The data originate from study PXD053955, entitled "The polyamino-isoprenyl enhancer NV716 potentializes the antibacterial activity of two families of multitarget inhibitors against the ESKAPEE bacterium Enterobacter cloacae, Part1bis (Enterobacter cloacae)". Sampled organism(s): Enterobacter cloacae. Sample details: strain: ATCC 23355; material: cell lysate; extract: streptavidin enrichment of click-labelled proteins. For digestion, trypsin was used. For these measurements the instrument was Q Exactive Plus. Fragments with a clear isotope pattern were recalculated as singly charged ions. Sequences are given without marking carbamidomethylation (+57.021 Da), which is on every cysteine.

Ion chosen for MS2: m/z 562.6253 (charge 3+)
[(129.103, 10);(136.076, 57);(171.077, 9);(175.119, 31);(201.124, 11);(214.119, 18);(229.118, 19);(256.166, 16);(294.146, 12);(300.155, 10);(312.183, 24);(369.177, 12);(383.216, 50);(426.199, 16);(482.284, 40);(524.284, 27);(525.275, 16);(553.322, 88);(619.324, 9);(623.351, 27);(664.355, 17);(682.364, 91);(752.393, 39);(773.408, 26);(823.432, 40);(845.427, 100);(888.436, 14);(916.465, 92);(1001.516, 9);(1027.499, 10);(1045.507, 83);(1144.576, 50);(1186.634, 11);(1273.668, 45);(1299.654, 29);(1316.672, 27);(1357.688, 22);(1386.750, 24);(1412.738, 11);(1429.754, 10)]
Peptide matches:
  QSLGGVVEAYEAVAHR 99%
Modified residues: none | Calculated monoisotopic mass: 1684.8533 Da | Mass error: +0.5 ppm | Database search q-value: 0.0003 | Protein's organism: Enterobacter cloacae | Neutral mass: 1684.854 Da | Order not fixed by the main ion series: Q1-L3, G4-V6, A14-H15
Labelled peaks: 175.119 y1 | 383.216 y3 | 482.284 y4 | 553.322 y5 | 682.364 y6 | 845.427 y7 | 916.465 y8 | 1045.507 y9 | 1144.576 y10 | 1357.688 y13 | 664.355 y6-H2O | 1027.499 y9-H2O | 369.177 b4-NH3 | 426.199 b5-NH3 | 524.284 b6-H2O | 623.351 b7-H2O | 752.393 b8-H2O | 823.432 b9-H2O | 201.124 int SL | 214.119 int GGV | 229.118 int VE | 256.166 int GVV | 300.155 int VEA | 136.076 Y immonium